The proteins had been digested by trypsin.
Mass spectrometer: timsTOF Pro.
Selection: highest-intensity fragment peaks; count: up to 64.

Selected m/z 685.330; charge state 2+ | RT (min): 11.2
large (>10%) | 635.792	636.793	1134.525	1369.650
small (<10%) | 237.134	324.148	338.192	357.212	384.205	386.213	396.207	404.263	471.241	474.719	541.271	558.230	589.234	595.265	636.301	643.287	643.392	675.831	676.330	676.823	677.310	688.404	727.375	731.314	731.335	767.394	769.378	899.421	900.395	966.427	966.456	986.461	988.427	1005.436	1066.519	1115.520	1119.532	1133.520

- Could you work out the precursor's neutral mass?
  The neutral mass is 1368.645 Da, from (m/z − 1.00728) × 2.

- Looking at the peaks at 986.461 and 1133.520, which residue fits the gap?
  The residue matching the gap of 147.059 is phenylalanine (F), residue mass 147.068.

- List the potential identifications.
  1) VHFSDGSVHQEK - 0.99

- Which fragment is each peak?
  237.134 -> b2, 384.205 -> b3, 471.241 -> b4, 474.719 -> b9-H2O^2+, 541.271 -> y4, 635.792 -> y11^2+, 643.287 -> b6, 676.330 -> precursor-H2O^2+, 676.823 -> precursor-NH3^2+, 727.375 -> y6, 899.421 -> y8, 966.456 -> b9, 986.461 -> y9, 1115.520 -> y10-H2O, 1133.520 -> y10, 1369.650 -> precursor

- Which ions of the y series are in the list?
  y4, y6, y8, y9, y10 and y11.

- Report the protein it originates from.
  DUF3570 domain-containing protein (SAMN05444388_12510, A0A1M5W928), residues 237 to 248.

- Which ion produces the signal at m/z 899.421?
  The ion at m/z 899.421 is y8, corresponding to the last 8 residues (DGSVHQEK), charge 1+.